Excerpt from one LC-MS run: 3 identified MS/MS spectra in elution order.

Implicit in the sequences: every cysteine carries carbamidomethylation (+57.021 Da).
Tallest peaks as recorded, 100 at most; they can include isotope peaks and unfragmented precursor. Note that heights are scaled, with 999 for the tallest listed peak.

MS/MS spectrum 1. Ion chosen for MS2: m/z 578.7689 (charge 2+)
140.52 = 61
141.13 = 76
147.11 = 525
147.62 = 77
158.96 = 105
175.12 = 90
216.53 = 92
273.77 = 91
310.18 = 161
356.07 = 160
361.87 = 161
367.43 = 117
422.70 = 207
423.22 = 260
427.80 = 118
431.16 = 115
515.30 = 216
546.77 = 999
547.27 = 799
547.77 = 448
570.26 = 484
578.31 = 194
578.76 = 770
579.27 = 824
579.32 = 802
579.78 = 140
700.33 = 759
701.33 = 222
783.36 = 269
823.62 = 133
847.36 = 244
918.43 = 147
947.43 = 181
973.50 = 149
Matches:
1) LDRAEDM[Oxidation]YK - probable
Protein match: Adventurous gliding motility protein T (aglT, Q6MPL6); Protein positions: 211-219; Precursor neutral mass: 1155.523 Da
What each peak is: 147.11 y1, 310.18 y2, 546.77 precursor-CH4SO^2, 547.27 precursor-CH4SO^2 isotope, 547.77 precursor-CH4SO^2 2nd isotope, 570.26 precursor-NH3^2, 700.33 b6, 701.33 b6 isotope, 783.36 b7-CH4SO, 847.36 b7

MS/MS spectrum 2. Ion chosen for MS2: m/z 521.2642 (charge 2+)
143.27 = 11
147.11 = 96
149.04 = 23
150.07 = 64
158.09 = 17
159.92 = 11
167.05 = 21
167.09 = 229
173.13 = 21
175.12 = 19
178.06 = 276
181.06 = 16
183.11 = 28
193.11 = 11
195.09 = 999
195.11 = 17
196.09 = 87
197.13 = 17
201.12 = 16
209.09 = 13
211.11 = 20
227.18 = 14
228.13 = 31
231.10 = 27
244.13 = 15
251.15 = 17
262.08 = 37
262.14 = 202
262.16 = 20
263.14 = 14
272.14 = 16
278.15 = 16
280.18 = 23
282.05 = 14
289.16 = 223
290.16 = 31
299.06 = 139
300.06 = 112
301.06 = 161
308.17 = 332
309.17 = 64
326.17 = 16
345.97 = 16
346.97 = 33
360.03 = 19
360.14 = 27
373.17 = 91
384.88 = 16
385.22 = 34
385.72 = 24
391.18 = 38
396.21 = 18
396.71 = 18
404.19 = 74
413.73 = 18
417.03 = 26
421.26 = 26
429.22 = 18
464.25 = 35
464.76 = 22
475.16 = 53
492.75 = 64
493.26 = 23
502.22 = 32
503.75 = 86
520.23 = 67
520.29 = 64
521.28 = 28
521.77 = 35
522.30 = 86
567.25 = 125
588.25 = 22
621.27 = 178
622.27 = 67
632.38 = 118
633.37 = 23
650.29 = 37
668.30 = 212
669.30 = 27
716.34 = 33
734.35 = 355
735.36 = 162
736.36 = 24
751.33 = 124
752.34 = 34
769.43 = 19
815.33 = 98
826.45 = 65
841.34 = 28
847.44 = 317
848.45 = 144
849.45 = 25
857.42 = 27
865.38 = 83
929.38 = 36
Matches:
1) GHILTEEDK - secure
Protein match: Coproporphyrinogen-III oxidase (B9G79_02220, A0A1Z3N4Q5); Protein positions: 360-368; Precursor neutral mass: 1040.514 Da
What each peak is: 147.11 y1, 167.09 a2, 195.09 b2, 196.09 b2 isotope, 227.18 int(IL), 231.10 int(TE), 244.13 y2-H2O, 251.15 int(HI), 262.14 y2, 263.14 y2 isotope, 280.18 a3, 290.16 b3-H2O, 308.17 b3, 309.17 b3 isotope, 360.14 int(TEE), 373.17 y3-H2O, 391.18 y3, 421.26 b4, 475.16 int(TEED), 492.75 y8^2, 493.26 y8^2 isotope, 502.22 y4-H2O, 621.27 y5, 622.27 y5 isotope, 716.34 y6-H2O, 734.35 y6, 735.36 y6 isotope, 736.36 y6 2nd isotope, 847.44 y7
Probably mixed in: INM[Oxidation]TYDNR (2+), giving 175.12 y1, 228.13 b2, 289.16 y2, 404.19 y3, 567.25 y4, 668.30 y5, 815.33 y6

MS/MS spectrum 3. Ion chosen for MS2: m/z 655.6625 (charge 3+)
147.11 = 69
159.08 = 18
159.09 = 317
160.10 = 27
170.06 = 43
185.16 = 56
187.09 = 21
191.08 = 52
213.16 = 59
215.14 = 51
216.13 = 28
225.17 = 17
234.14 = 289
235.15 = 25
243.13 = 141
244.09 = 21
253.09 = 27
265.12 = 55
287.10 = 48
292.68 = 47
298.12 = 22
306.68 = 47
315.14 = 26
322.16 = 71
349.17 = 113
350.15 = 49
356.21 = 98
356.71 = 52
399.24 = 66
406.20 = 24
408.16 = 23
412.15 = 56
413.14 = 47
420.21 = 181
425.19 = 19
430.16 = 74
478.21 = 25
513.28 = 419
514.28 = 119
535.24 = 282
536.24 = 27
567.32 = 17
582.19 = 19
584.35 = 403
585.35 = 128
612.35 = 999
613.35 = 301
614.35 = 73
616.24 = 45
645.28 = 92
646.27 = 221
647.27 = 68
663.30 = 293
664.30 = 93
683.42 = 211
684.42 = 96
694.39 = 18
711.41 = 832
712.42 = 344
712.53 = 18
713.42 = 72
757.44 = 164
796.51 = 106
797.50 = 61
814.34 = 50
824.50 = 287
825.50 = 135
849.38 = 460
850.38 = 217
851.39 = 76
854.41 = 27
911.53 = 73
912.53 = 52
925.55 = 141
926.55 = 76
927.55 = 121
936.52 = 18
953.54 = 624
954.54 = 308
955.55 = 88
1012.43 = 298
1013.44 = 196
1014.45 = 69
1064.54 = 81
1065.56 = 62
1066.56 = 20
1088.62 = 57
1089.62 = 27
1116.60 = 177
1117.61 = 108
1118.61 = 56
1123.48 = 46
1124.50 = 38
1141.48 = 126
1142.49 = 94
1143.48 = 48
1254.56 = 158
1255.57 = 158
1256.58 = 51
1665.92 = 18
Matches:
1) RIENVVLEYWQDADSK - secure
Protein match: Dys protein (dys, Q6MKN9); Protein positions: 124-139; Precursor neutral mass: 1963.966 Da
What each peak is: 147.11 y1, 159.09 immonium W, 160.10 immonium W isotope, 185.16 int(VL-CO), 213.16 int(VL), 215.14 int(IE-CO), 216.13 y2-H2O, 234.14 y2, 235.15 y2 isotope, 243.13 int(IE), 244.09 int(EN), 306.68 b5^2, 315.14 int(WQ), 322.16 int(YW-CO), 349.17 y3, 350.15 int(YW), 356.21 b6^2, 356.71 b6^2 isotope, 399.24 b3, 406.20 int(LEY), 420.21 y4, 425.19 y7^2, 478.21 int(YWQ), 513.28 b4, 514.28 b4 isotope, 535.24 y5, 536.24 y5 isotope, 584.35 a5, 585.35 a5 isotope, 612.35 b5, 613.35 b5 isotope, 614.35 b5 2nd isotope, 645.28 y6-H2O, 646.27 y6-NH3, 647.27 y6-NH3 isotope, 663.30 y6, 664.30 y6 isotope, 683.42 a6, 684.42 a6 isotope, 694.39 b6-NH3, 711.41 b6, 712.42 b6 isotope, 713.42 b6 2nd isotope, 796.51 a7, 797.50 a7 isotope, 824.50 b7, 825.50 b7 isotope, 849.38 y7, 850.38 y7 isotope, 851.39 y7 2nd isotope, 925.55 a8, 926.55 a8 isotope, 953.54 b8, 954.54 b8 isotope, 955.55 b8 2nd isotope, 1012.43 y8, 1013.44 y8 isotope, 1014.45 y8 2nd isotope, 1088.62 a9, 1089.62 a9 isotope, 1116.60 b9, 1117.61 b9 isotope, 1118.61 b9 2nd isotope, 1123.48 y9-H2O, 1141.48 y9, 1142.49 y9 isotope, 1254.56 y10, 1255.57 y10 isotope, 1256.58 y10 2nd isotope

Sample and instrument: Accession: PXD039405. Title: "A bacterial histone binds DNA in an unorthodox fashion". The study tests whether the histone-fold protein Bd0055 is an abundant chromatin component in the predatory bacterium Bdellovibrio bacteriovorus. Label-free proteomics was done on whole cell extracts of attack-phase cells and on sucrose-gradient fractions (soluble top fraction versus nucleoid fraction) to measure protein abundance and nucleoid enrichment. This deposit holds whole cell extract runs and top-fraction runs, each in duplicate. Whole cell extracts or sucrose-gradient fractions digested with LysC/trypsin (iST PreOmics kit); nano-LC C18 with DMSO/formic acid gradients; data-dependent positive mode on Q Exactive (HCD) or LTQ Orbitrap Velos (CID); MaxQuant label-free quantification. Experimental condition: organism: Bdellovibrio bacteriovorus; material: cells; extract: whole cell extract; method: Q Exactive, HCD, 120 min gradient. Digestion of the proteins employed trypsin. Note that fragmentation was by HCD.